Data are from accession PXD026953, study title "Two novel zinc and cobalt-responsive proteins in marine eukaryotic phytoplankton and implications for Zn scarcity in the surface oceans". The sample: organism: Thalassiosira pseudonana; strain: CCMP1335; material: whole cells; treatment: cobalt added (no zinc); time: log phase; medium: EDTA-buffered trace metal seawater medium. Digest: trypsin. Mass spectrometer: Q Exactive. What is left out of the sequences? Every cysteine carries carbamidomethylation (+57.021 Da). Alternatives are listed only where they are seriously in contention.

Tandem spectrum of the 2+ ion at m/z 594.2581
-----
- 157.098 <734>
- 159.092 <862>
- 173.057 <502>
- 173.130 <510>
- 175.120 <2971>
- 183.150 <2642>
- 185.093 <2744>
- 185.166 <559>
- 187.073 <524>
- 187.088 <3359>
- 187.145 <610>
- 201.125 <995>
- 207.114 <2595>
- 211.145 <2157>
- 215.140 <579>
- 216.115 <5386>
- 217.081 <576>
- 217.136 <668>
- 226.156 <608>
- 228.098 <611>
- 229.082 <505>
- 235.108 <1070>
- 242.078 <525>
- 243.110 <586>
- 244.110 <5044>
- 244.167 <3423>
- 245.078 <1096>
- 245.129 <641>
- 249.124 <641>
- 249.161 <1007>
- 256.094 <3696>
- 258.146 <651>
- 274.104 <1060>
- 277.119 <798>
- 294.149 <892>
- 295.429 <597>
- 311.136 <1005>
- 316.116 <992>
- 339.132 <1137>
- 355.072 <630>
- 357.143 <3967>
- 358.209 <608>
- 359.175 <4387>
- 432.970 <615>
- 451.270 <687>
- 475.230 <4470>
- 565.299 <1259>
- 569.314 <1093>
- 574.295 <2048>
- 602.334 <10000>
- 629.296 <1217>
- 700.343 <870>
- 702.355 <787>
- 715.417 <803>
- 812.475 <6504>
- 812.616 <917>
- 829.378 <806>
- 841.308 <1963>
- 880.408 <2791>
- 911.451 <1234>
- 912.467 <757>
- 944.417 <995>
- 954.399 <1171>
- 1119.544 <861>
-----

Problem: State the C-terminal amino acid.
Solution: K, that is, lysine.

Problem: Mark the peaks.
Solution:
159.092 W immonium
216.115 a2
244.110 b2
277.119 y2-17
294.149 y2
565.299 y5-64
629.296 y5
700.343 y6
829.378 y7
880.408 y8-64
944.417 y8

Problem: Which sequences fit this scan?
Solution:
1. GWDEAFSTM(ox)K - very high
Further peaks fit a co-eluting peptide: GDTTPLPFNPK, 2+, precursor 593.81. Ions: b2 173.057, y2 244.167, b3 274.104, y3 358.209, y5 602.334, y6 715.417, y7 812.475